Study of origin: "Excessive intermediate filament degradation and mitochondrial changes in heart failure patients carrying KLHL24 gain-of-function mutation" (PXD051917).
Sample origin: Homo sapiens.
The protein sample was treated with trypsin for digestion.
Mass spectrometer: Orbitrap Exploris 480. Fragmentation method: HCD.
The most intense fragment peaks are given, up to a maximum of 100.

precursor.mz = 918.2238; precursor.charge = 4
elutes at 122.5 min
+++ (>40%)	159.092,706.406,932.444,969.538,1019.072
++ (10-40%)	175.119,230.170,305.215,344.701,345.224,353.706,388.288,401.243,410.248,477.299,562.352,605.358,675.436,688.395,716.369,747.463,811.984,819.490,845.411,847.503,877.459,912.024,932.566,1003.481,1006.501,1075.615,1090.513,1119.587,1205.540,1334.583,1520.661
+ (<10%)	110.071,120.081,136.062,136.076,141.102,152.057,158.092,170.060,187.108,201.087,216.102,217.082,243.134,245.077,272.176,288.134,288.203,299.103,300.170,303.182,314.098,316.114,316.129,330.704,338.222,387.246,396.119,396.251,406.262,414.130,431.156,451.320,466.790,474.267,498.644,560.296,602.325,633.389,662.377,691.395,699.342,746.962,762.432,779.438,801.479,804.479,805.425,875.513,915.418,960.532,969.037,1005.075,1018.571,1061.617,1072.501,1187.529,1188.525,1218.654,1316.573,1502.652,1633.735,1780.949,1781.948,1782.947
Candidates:
* (tmtpro)-TAQTILEK(tmtpro)EAEDVIWEDSASENQEGLR (confident, 99%)
Formula: C145[13C]14H255N37[15N]4O57 | Precursor error: -0.2 ppm | Intensity explained: 75% | Protein match: Ribonuclease H2 subunit A (RNASEH2A, O75792) | Order not shown by the fragments: none
Annotation: 158.092 (y1-17), 159.092 (W immonium), 175.119 (y1), 201.087 (internal-EA), 217.082 (internal-SE), 243.134 (internal-LE), 245.077 (internal-ED), 272.176 (internal-IW-28), 288.134 (internal-WE-28), 288.203 (y2), 300.170 (internal-IW), 305.215 (intact tag), 316.114 (internal-AED), 316.129 (internal-WE), 345.224 (y3), 406.262 (b1), 431.156 (internal-WED), 474.267 (y4), 477.299 (b2), 562.352 (internal-EK(tmtpro)), 602.325 (y5), 605.358 (b3), 633.389 (internal-K(tmtpro)EA), 675.436 (internal-LEK(tmtpro)), 688.395 (b4-18), 691.395 (internal-EK(tmtpro)E), 699.342 (y6-17), 706.406 (b4), 716.369 (y6), 747.463 (b8(2+)), 762.432 (internal-EK(tmtpro)EA), 801.479 (b5-18), 804.479 (internal-LEK(tmtpro)E), 811.984 (b9(2+)), 819.490 (b5), 845.411 (y7), 847.503 (b10(2+)), 912.024 (b11(2+)), 915.418 (y8-17), 932.444 (y8), 932.566 (b6), 960.532 (b12-18(2+)), 969.538 (b12(2+)), 1003.481 (y9), 1019.072 (b13(2+)), 1061.617 (b7), 1072.501 (y10-18), 1075.615 (b14(2+)), 1090.513 (y10), 1187.529 (y11-18), 1188.525 (y11-18+i), 1205.540 (y11), 1316.573 (y12-18), 1334.583 (y12), 1502.652 (y13-18), 1520.661 (y13), 1633.735 (y14)